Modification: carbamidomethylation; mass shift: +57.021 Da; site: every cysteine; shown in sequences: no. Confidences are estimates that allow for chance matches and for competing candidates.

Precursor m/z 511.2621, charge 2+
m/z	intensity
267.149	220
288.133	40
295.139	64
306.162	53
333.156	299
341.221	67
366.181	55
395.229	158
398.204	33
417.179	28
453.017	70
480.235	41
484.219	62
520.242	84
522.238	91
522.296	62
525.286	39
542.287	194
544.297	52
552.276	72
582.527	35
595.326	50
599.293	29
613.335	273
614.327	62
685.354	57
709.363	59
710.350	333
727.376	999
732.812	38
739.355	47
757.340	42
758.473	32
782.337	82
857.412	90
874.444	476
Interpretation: FFNAFFTK
Probability: 99%
Mods: none; Theoretical neutral mass: 1020.5069 Da; Precursor error: +2.7 ppm; Share of listed intensity explained: 72%; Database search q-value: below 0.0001; Observed mass: 1020.510 Da
Explained peaks: {"a2": 267.149, "b2": 295.139, "internal-FNA": 333.156, "internal-AFF": 366.181, "y3": 395.229, "y4": 542.287, "y5-H2O": 595.326, "y5": 613.335, "y6-H2O": 709.363, "y6-NH3": 710.350, "y6": 727.376, "b6-NH3": 757.340, "y7": 874.444}

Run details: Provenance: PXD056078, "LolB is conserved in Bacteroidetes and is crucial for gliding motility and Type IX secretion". Source species: Flavobacterium johnsoniae. Protein cleavage by trypsin. The instrument used was timsTOF Pro.